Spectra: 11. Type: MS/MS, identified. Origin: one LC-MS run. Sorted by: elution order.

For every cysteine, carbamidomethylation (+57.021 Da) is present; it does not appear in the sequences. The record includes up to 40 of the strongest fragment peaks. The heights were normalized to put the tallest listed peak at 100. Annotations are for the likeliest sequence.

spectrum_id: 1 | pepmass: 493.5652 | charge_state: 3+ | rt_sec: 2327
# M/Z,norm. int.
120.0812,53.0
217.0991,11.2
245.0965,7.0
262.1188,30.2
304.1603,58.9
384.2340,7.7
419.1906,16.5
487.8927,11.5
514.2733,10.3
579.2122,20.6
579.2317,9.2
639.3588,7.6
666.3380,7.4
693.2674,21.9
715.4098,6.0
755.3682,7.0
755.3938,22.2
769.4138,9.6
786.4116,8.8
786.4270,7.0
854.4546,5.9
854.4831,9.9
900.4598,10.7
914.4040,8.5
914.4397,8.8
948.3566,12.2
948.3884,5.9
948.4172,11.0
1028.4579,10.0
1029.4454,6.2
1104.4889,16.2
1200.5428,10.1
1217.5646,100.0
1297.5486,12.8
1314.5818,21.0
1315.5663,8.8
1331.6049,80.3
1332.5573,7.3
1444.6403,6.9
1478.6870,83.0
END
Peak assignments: {"immonium F": 120.0812, "b2-NH3": 245.0965, "b2": 262.1188, "y2": 304.1603, "internal NIR": 384.2340, "y3": 419.1906, "precursor-NH3(3+)": 487.8927, "b4-NH3": 514.2733, "y4": 579.2122, "y5": 693.2674, "b7-NH3": 769.4138, "b7": 786.4270, "b8": 900.4598, "y8": 948.3884, "y9": 1104.4889, "y10-NH3": 1200.5428, "y10": 1217.5646, "y11-NH3": 1314.5818, "y11": 1331.6049, "precursor": 1478.6870}
Peptide: FNIRPSANCDER, secure
Calculated monoisotopic mass: 1477.6732 Da | Mass error: +0.4 ppm | Share of listed intensity explained: 76% | Bond coverage: 8 of 11

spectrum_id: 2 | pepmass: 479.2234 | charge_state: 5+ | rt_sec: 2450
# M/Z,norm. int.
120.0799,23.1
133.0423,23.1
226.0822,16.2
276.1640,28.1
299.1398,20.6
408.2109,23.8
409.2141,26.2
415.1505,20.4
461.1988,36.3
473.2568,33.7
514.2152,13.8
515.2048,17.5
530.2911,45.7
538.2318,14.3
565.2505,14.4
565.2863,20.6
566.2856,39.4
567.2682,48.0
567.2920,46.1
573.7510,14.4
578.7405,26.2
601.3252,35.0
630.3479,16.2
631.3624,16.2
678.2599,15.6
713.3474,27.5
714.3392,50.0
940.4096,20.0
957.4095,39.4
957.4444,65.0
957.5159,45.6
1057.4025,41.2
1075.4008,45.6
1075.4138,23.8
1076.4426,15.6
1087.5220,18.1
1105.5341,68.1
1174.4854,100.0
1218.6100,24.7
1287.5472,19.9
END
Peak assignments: {"immonium C(cam)": 133.0423, "y9(2+)": 473.2568, "y5": 530.2911, "y15(3+)": 566.2856, "b9-H2O(2+)": 578.7405, "y6": 601.3252, "b5-H2O": 678.2599, "b8-H2O": 1057.4025, "b8": 1075.4138, "y10-H2O": 1087.5220, "y10": 1105.5341, "b9": 1174.4854, "y11": 1218.6100, "b10": 1287.5472}
Peptide: EHEYHSYEVLCDTKAPGTQK, probable
Calculated monoisotopic mass: 2391.0801 Da | Mass error: +0.2 ppm | Share of listed intensity explained: 42% | Bond coverage: 7 of 19

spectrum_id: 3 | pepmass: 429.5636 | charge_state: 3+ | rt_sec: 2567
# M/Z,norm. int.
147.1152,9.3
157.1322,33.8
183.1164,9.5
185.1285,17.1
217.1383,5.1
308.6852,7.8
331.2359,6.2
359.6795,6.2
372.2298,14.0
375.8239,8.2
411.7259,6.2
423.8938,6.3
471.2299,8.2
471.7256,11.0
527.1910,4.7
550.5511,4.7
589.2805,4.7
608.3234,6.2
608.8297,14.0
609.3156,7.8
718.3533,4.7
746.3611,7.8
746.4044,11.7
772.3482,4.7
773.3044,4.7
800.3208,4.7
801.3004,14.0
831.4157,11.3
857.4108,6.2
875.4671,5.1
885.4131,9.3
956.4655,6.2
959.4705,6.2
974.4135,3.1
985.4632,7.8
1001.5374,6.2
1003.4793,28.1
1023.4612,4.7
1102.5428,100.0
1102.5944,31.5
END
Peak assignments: {"y1": 147.1152, "a2": 157.1322, "b2": 185.1285, "y3": 331.2359, "precursor-NH3(3+)": 423.8938, "y10(2+)": 608.3234, "y5": 609.3156, "y7-NH3": 857.4108, "b8": 956.4655, "y8-H2O": 985.4632, "y8": 1003.4793, "y9": 1102.5428}
Peptide: ALVEQHYDIAK, secure
Calculated monoisotopic mass: 1285.6667 Da | Mass error: +1.8 ppm | Share of listed intensity explained: 50% | Bond coverage: 6 of 10

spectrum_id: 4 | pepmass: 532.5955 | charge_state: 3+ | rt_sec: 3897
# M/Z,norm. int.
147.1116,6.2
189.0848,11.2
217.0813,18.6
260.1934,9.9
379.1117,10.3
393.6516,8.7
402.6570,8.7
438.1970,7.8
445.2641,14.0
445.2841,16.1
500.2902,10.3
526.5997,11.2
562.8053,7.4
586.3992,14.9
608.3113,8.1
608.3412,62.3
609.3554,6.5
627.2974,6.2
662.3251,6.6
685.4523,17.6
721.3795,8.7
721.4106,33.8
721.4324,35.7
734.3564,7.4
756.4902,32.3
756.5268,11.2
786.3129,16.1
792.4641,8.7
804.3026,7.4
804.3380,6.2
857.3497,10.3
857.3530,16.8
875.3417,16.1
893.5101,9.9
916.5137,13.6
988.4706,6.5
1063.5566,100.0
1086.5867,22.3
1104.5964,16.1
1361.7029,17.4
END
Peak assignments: {"y1": 147.1116, "a2": 189.0848, "b2": 217.0813, "y2": 260.1934, "y4": 445.2841, "precursor-H2O(3+)": 526.5997, "y5": 608.3412, "y6": 721.4324, "b8-H2O": 786.3129, "y7": 792.4641, "b9-H2O": 857.3497, "b9": 875.3417, "y8": 893.5101, "y10-H2O": 1086.5867, "y10": 1104.5964, "y13-H2O": 1361.7029}
Peptide: SEMGSPNTALYGQIK, secure
Calculated monoisotopic mass: 1594.7661 Da | Mass error: -0.9 ppm | Share of listed intensity explained: 44% | Bond coverage: 9 of 14

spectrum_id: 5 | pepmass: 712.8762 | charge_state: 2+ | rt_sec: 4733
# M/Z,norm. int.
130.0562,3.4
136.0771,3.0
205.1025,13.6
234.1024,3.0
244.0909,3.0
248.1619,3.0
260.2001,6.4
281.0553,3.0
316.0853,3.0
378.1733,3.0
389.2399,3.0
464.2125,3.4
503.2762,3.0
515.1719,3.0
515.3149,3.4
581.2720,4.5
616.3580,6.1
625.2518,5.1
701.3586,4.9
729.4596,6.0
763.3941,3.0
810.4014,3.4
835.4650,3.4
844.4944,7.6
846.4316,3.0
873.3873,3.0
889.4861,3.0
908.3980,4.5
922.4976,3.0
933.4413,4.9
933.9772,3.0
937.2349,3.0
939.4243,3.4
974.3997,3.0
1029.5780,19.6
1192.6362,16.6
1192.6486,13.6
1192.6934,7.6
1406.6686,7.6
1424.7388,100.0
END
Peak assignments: {"immonium Y": 136.0771, "a2": 205.1025, "y2": 260.2001, "y3": 389.2399, "internal YGKD": 464.2125, "y4": 503.2762, "b5": 581.2720, "y5": 616.3580, "y6": 729.4596, "y9": 1029.5780, "y10": 1192.6486, "precursor": 1424.7388}
Peptide: TMYGKDLINELK, secure
Calculated monoisotopic mass: 1423.7381 Da | Mass error: -0.2 ppm | Share of listed intensity explained: 60% | Bond coverage: 8 of 11

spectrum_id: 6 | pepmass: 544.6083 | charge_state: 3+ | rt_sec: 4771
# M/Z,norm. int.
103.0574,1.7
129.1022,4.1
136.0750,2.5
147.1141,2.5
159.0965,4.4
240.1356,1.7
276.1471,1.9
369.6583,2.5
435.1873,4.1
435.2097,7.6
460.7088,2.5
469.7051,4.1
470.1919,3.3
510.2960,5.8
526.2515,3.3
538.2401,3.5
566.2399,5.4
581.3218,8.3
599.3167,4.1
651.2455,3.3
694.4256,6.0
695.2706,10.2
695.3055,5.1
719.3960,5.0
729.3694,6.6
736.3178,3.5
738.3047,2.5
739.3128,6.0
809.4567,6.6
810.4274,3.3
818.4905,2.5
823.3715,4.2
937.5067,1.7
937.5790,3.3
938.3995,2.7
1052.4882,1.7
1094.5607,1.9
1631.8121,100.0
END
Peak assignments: {"y1-H2O": 129.1022, "immonium Y": 136.0750, "y1": 147.1141, "b7-H2O(2+)": 460.7088, "b7(2+)": 469.7051, "y4": 510.2960, "b8(2+)": 526.2515, "b4": 566.2399, "y5": 581.3218, "y10(2+)": 599.3167, "y6": 694.4256, "b5": 695.2706, "b6": 823.3715, "b7": 938.3995, "precursor": 1631.8121}
Peptide: RYDMEKDIASYIK, secure
Calculated monoisotopic mass: 1630.8025 Da | Mass error: +0.4 ppm | Share of listed intensity explained: 66% | Bond coverage: 8 of 12

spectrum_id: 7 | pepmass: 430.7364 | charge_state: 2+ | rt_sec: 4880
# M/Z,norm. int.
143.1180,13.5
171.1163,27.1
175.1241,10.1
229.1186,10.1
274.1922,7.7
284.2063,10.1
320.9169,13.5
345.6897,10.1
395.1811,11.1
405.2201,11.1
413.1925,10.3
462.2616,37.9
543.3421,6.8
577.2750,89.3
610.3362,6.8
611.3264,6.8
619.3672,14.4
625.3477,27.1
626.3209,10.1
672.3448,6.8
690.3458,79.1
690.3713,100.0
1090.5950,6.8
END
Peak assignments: {"a2": 143.1180, "b2": 171.1163, "y1": 175.1241, "y2": 274.1922, "y6(2+)": 345.6897, "y4": 462.2616, "y6": 690.3713}
Peptide: GLLDGMVR, secure
Calculated monoisotopic mass: 859.4586 Da | Mass error: -0.4 ppm | Share of listed intensity explained: 39% | Bond coverage: 4 of 7

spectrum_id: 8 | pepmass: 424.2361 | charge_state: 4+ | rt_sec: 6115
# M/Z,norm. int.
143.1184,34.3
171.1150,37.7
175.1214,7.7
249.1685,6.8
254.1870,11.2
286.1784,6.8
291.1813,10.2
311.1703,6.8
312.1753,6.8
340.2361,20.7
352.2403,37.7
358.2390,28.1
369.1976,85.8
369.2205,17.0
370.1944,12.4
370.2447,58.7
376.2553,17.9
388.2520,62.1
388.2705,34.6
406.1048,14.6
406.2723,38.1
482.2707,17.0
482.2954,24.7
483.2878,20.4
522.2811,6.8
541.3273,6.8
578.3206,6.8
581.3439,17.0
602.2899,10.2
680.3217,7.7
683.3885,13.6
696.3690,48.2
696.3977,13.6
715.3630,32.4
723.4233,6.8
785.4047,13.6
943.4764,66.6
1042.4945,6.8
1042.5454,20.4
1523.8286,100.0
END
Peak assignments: {"a2": 143.1184, "b2": 171.1150, "y1": 175.1214, "y5(2+)": 291.1813, "b4-H2O": 311.1703, "y2": 312.1753, "y3": 369.1976, "y4": 482.2954, "y5": 581.3439, "y12(2+)": 683.3885, "y6": 696.3690, "y14": 1523.8286}
Peptide: GLGTDEKAIIDVLGHR, probable
Calculated monoisotopic mass: 1692.9159 Da | Mass error: -0.3 ppm | Share of listed intensity explained: 39% | Bond coverage: 8 of 15

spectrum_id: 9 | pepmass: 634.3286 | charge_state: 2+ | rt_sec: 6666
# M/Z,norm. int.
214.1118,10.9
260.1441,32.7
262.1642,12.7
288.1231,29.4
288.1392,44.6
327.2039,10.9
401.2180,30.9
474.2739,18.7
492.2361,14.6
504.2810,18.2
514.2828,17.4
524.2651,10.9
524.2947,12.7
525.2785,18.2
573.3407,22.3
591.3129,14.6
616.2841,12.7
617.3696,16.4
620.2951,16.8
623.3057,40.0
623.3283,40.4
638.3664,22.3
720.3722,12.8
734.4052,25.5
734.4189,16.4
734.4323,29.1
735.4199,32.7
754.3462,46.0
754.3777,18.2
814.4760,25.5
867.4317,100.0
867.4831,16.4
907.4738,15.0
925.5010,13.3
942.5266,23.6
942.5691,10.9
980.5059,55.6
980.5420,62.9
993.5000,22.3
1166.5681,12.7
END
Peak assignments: {"a2": 260.1441, "b2": 288.1392, "b3": 401.2180, "y6": 623.3057, "y7": 754.3462, "y8": 867.4317, "y9": 980.5059, "y10": 1166.5681}
Peptide: TWILMGQGFSK, probable
Calculated monoisotopic mass: 1266.6431 Da | Mass error: -0.3 ppm | Share of listed intensity explained: 36% | Bond coverage: 5 of 10

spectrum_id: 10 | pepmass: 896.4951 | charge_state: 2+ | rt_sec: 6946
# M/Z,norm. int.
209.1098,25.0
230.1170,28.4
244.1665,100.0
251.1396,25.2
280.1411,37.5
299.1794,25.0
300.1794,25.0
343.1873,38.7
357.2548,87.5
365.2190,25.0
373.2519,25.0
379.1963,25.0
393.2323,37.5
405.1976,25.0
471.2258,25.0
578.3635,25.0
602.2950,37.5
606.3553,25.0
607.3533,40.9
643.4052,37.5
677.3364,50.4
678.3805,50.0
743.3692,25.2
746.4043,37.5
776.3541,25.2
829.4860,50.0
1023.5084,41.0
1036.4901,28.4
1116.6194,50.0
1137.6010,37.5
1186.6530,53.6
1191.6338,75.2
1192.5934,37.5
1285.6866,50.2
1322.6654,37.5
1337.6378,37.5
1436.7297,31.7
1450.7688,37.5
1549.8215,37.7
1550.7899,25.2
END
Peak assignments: {"y2": 244.1665, "b3": 280.1411, "y3": 357.2548, "b8-H2O": 746.4043, "b10": 1023.5084, "y11": 1186.6530}
Peptide: AHALNVASQMIAEVIPK, probable
Calculated monoisotopic mass: 1790.9713 Da | Mass error: +2.4 ppm | Share of listed intensity explained: 23% | Bond coverage: 5 of 16

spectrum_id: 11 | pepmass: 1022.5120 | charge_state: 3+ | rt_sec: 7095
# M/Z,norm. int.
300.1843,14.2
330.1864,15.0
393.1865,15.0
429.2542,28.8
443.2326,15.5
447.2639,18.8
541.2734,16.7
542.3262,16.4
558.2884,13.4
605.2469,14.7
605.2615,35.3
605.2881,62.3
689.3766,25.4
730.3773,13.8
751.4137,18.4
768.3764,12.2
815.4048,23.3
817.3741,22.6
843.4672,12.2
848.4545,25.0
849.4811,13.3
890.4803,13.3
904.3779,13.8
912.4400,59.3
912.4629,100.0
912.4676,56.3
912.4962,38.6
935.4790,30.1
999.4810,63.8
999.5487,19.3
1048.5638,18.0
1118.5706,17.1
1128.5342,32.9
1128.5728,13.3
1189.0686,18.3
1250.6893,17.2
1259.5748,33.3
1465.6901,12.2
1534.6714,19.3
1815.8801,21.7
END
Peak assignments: {"b3-H2O": 330.1864, "y3": 393.1865, "b4-H2O": 429.2542, "b4": 447.2639, "y5-CH4SO": 541.2734, "b5-H2O": 542.3262, "y5": 605.2615, "b6": 689.3766, "y7-CH4SO": 751.4137, "y7": 815.4048, "y8": 912.4629, "y9": 999.4810, "b9": 1048.5638, "y10": 1128.5342, "y22(2+)": 1189.0686, "b11": 1250.6893, "y11": 1259.5748, "y14": 1534.6714}
Peptide: FISVIEPVYTTPAIGM[Oxidation]AMESPPLPDM[Oxidation]AR, probable
Calculated monoisotopic mass: 3064.4960 Da | Mass error: +5.9 ppm | Share of listed intensity explained: 50% | Bond coverage: 12 of 27

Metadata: Species sampled: Fasciola hepatica. Experimental condition: material: extracellular vesicles from excretory-secretory products; time: adult stage, 5 h culture; extract: gravity flow dialysis isolation. The protein sample was treated with trypsin for digestion.